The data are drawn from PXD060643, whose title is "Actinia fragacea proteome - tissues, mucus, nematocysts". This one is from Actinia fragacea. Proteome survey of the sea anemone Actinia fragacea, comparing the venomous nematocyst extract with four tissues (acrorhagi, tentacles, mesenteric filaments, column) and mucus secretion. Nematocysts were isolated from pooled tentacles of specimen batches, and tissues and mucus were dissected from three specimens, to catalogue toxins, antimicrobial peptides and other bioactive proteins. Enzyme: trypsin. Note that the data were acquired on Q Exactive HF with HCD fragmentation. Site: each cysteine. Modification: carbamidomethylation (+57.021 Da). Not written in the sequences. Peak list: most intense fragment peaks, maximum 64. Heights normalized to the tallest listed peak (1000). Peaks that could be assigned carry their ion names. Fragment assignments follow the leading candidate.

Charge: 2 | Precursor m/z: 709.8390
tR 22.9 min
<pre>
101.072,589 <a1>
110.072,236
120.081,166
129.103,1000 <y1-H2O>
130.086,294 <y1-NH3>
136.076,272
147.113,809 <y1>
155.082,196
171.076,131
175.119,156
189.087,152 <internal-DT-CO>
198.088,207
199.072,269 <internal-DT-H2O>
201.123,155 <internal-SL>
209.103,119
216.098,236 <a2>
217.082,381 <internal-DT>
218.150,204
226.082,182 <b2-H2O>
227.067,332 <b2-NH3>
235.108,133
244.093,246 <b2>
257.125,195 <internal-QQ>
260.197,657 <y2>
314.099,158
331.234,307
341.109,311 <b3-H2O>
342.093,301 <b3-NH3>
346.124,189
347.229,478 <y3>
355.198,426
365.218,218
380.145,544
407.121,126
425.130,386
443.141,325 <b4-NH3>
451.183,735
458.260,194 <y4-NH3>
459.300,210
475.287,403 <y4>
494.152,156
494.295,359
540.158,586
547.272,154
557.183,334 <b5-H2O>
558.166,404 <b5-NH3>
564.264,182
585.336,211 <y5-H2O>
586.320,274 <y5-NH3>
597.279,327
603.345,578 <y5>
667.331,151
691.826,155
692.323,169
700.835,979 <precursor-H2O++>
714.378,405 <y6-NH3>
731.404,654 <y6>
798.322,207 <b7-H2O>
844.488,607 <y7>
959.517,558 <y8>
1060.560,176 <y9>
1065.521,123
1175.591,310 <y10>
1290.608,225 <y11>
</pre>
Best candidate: QDDTDLQQQSLK (confidence 0.99)
Mods: none | Elemental formula: C57H95N17O25 | Explained intensity: 64% | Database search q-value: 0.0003 | Source protein: Spectrin beta chain (LOC116290061, A0A6P8HCV3) | Position in protein: 1175-1186